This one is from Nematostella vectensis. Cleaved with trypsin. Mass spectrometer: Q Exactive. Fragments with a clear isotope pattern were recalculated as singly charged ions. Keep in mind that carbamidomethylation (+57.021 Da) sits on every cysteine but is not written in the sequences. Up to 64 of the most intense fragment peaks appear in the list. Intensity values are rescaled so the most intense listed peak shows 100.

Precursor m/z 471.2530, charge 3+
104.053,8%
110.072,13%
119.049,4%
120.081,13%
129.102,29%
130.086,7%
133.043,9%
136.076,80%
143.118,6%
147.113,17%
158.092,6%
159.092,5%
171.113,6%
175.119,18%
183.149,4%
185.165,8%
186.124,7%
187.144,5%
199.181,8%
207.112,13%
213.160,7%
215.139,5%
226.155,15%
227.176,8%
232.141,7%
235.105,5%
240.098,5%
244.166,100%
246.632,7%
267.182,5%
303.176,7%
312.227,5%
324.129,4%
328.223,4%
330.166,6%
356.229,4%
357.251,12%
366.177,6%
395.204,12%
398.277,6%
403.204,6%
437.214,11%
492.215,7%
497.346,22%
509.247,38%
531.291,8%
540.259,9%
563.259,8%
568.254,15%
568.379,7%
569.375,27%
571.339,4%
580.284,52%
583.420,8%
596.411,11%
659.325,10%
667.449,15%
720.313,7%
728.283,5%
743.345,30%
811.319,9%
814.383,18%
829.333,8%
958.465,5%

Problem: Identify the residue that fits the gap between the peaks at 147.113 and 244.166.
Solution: The match is proline (P): gap 97.053, residue mass 97.053.

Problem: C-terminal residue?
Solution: Lysine (K)

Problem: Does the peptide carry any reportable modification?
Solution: No, there is none to report.

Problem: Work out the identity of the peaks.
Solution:
y1: 147.113
y2: 244.166
y3: 357.251
y5: 583.420
b3: 366.177
b4: 437.214
b5: 568.254
b6: 728.283
b7: 829.333
y1-H2O: 129.102
y1-NH3: 130.086
y2-H2O: 226.155
b7-H2O: 811.319
a5: 540.259
int. DHA: 324.129
int. TIL: 328.223
Imm-M: 104.053
Imm-H: 110.072
Imm-C(cam): 133.043

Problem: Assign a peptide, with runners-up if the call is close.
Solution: LDHAMCTILLPK
P(correct): 99%
Competing matches: none

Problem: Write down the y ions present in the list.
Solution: y1, y2, y3 and y5.

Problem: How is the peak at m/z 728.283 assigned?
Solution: The signal at m/z 728.283 is annotated b6: the first 6 residues (LDHAMC), charge 1+.

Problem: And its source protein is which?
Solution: Rab9 effector protein with kelch motifs (NEMVEDRAFT_v1g227966, A7RGV9), residues 288 to 299.

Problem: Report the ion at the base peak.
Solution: m/z 244.166 is assigned as y2, that is, the last 2 residues (PK), charge 1+.